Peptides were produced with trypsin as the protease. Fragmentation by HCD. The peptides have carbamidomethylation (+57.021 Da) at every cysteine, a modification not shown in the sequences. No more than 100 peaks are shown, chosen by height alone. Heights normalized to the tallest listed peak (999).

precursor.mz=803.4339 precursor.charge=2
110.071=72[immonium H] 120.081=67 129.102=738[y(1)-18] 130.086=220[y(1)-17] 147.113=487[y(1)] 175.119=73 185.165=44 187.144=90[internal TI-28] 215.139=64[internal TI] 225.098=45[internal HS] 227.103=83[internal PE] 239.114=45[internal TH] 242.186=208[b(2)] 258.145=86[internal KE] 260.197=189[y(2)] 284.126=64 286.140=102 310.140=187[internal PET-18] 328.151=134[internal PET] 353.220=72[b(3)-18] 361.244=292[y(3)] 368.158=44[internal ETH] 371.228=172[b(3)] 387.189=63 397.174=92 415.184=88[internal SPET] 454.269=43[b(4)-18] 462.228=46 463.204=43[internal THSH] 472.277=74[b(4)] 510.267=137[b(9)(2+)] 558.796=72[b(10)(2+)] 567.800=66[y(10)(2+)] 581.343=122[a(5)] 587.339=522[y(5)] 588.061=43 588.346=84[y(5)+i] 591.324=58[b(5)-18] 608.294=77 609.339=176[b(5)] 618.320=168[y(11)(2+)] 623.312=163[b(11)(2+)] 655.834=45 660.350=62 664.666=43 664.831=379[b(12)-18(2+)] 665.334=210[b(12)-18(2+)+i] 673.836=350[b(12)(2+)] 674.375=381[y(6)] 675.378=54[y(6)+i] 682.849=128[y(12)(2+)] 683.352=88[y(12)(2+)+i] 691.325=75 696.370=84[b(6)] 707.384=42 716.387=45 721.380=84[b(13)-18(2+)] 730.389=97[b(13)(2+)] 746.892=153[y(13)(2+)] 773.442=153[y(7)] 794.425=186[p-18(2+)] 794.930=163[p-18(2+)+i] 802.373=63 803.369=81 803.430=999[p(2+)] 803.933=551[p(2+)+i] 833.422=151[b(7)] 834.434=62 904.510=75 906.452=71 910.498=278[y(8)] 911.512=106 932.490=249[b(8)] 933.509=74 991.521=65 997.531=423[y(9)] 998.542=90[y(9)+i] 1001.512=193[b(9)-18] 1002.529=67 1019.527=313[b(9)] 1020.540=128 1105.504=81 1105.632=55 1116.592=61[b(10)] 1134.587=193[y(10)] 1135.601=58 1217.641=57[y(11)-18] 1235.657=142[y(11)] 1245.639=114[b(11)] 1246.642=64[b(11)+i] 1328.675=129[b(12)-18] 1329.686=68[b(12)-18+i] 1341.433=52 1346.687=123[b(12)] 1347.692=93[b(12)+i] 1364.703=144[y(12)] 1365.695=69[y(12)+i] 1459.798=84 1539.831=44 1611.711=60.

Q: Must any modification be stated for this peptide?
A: The answer is no.

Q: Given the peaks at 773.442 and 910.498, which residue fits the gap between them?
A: With a residue mass of 137.059, histidine (H) matches the gap of 137.056.

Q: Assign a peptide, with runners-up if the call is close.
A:
1. LKETHSHVSPETIK (99%)

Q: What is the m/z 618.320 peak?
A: m/z 618.320 corresponds to y(11)(2+), i.e. the last 11 residues (THSHVSPETIK), charge 2+.